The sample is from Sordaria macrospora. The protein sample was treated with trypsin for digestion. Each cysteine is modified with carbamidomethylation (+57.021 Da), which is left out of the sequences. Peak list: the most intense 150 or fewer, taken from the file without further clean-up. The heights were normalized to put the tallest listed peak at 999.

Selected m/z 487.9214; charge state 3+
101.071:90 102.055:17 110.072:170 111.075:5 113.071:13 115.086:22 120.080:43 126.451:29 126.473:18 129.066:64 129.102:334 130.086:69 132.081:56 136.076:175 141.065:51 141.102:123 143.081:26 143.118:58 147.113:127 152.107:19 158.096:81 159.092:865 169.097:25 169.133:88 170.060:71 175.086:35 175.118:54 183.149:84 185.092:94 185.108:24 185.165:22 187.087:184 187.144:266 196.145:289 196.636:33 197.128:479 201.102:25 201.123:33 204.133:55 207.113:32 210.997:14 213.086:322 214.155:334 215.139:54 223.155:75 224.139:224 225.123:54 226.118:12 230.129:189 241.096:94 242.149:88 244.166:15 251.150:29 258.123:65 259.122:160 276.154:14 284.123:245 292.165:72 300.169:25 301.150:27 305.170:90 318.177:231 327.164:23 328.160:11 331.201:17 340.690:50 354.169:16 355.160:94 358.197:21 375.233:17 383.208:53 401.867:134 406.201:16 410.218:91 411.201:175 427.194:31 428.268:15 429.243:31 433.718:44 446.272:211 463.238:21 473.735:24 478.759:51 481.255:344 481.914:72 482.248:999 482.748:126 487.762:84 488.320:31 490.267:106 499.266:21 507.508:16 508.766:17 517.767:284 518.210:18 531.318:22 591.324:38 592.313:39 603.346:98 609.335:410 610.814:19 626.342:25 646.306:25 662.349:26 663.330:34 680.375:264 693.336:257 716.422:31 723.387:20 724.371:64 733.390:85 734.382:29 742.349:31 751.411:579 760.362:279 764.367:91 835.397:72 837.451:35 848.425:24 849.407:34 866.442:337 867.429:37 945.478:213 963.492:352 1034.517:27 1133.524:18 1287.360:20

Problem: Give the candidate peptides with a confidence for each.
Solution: QLWAPDAAYKNGK
Confidence: firm

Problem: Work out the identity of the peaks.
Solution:
ion	m/z
y1	147.113
y2	204.133
y3	318.177
y4	446.272
y5	609.335
y5^2+	305.170
y6	680.375
y6^2+	340.690
y7	751.411
y8	866.442
y8^2+	433.718
y9	963.492
y9^2+	482.248
y10	1034.517
y10^2+	517.767
y11^2+	610.814
b2	242.149
b4	499.266
y1-H2O	129.102
y1-NH3	130.086
y3-H2O	300.169
y3-NH3	301.150
y4-NH3	429.243
y5-NH3	592.313
y7-NH3	734.382
y8-H2O	848.425
y8-NH3	849.407
y9-H2O	945.478
y9-NH3^2+	473.735
y10-H2O^2+	508.766
b2-H2O	224.139
b2-NH3	225.123
b3-H2O	410.218
b3-NH3	411.201
b4-H2O	481.255
b6-H2O	693.336
b7-H2O	764.367
b8-H2O	835.397
a1	101.071
a2	214.155
prec-H2O^3+	481.914
AA-CO internal	115.086
AP-CO internal	141.102
AA internal	143.081
AP internal	169.097
PD-CO internal	185.092
PD internal	213.086
WA-CO internal	230.129
WA internal	258.123
APD internal	284.123
YK internal	292.165
APDA internal	355.160
imm(Y)	136.076
imm(W)	159.092
y9^2+ isotope	482.748

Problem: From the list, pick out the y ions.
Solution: y1, y2, y3, y4, y5, y6, y7, y8, y9, y10 and y11.